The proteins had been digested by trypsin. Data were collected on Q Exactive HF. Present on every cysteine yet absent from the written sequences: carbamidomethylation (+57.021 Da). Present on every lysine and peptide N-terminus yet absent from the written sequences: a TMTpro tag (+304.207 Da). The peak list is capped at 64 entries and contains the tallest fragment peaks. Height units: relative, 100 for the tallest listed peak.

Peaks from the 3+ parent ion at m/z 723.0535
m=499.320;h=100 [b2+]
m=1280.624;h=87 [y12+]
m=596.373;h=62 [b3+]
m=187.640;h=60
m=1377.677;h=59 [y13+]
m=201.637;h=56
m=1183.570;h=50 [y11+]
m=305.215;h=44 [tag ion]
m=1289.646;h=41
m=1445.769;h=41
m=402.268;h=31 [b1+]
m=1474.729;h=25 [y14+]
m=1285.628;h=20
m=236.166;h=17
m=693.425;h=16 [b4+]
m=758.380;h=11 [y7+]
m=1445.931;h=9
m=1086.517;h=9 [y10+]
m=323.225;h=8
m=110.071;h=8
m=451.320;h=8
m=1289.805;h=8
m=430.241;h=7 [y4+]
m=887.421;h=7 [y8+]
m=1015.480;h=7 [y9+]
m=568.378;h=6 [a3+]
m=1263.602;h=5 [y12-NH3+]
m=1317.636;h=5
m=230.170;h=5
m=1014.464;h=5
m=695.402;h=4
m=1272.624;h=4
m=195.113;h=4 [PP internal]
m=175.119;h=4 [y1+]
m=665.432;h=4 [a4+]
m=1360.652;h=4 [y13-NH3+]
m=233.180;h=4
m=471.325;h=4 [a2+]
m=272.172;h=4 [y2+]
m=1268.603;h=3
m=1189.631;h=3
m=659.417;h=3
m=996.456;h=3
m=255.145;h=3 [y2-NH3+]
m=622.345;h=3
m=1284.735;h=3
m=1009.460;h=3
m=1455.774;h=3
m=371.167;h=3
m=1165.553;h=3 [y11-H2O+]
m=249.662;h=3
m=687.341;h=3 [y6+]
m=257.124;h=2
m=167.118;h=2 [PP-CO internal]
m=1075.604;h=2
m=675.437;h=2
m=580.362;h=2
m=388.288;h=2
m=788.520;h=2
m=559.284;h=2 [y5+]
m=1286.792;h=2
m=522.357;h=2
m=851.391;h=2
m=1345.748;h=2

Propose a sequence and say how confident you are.
PPPPPPPPAQEAQESAPR
Confidence: 99%

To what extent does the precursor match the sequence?
Theoretical m/z = 723.0537, thus error = -0.3 ppm.

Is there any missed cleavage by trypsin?
The peptide contains none.

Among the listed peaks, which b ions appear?
b1, b2, b3 and b4.

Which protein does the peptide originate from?
Drebrin (Dbn1, Q07266), residues 412 to 429.